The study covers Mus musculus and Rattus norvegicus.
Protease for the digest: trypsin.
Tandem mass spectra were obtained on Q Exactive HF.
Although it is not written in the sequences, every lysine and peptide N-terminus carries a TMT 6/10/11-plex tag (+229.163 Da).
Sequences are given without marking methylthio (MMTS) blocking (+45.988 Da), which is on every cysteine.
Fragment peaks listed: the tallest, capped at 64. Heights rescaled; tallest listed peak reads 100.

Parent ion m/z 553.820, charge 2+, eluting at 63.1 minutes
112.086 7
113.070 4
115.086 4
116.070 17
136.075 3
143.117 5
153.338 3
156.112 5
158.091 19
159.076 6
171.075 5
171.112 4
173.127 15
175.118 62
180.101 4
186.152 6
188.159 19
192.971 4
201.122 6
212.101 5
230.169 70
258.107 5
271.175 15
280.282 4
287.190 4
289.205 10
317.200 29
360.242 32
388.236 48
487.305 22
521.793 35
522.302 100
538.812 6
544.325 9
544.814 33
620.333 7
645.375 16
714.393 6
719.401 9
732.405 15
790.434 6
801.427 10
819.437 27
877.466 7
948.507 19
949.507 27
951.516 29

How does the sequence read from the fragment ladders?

From precursor m/z 553.820 and charge 2+, the neutral mass comes to 1105.625 Da.

y ladder, starting at 19.018 for water plus a proton, read from the C-terminus:
y1 175.118: +156.100 = R
y 620.333: +445.215 = a gap of unknown composition
y 719.401: +99.068 = V
y 790.434: +71.033 = A
Step from the final y ion to the whole peptide (MH+): 316.20 = S with the terminal +229.16

b ions in order from the N-terminus, measured from a proton (1.007):
b1 317.200: +316.193 = S with the terminal +229.16
b2 388.236: +71.036 = A
b3 487.305: +99.069 = V
b4 544.325: +57.020 = G
b5 645.375: +101.050 = T
b6 732.405: +87.030 = S
b7 819.437: +87.032 = S
Step from the last b ion to MH+ less water: 269.19 = a gap, perhaps L/I + R

Joining the ladders at b 819.437 and y 175.118: 113.09 = L/I

Match = SAVGTSSLR, mass (calc.) = 1105.629 Da. The mass differences alone cannot distinguish L from I.

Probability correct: 99%
Labelled peaks: 112.086 -> Imm-R-NH3, 143.117 -> int AV-CO, 158.091 -> y1-NH3, 159.076 -> int GT, 171.112 -> int AV, 173.127 -> int SL-CO, 175.118 -> y1, 201.122 -> int SL, 230.169 -> whole tag, 271.175 -> y2-NH3, 289.205 -> a1, 317.200 -> b1, 360.242 -> a2, 388.236 -> b2, 487.305 -> b3, 544.325 -> b4, 544.814 -> precursor-H2O(2+), 620.333 -> y6, 645.375 -> b5, 714.393 -> b6-H2O, 719.401 -> y7, 732.405 -> b6, 790.434 -> y8, 801.427 -> b7-H2O, 819.437 -> b7